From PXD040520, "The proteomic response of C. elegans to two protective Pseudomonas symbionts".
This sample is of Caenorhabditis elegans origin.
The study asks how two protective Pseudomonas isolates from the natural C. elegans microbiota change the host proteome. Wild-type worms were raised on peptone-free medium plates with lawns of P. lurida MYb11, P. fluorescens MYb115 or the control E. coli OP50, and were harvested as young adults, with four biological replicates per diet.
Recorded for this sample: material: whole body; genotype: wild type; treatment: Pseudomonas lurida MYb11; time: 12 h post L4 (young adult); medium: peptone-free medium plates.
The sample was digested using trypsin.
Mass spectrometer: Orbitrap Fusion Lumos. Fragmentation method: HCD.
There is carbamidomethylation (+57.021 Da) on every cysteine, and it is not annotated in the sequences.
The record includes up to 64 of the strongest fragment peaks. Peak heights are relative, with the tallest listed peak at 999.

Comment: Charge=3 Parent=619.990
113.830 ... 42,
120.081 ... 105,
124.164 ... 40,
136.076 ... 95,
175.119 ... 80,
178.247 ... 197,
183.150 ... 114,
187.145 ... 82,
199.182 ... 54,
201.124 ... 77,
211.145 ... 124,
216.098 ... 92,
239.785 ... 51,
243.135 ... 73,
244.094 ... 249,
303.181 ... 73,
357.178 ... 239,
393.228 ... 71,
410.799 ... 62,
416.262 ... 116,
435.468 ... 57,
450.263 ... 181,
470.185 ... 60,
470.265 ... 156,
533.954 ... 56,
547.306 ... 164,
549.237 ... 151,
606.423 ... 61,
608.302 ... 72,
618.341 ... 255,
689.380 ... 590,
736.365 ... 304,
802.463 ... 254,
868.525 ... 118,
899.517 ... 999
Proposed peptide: NEILSCLEPLAAMIQR
Posterior probability: 0.99
Formula: C79H136N22O25S2
Bond coverage: 11 of 15
Protein: Importin N-terminal domain-containing protein (imb-3, Q9N5V3)
Protein's organism: Caenorhabditis elegans
Observed mass: 1856.948 Da
Stretches of unproven order: N1-E2, S5-E8
Identified fragments: 175.119 (y(1)); 183.150 (int(PL-CO)); 201.124 (int(LS)); 211.145 (int(PL)); 216.098 (a(2)); 243.135 (int(EI)); 244.094 (b(2)); 303.181 (y(2)); 357.178 (b(3)); 393.228 (y(7)-NH3++); 416.262 (y(3)); 450.263 (y(8)++); 470.265 (b(4)); 547.306 (y(4)); 618.341 (y(5)); 689.380 (y(6)); 802.463 (y(7)); 899.517 (y(8))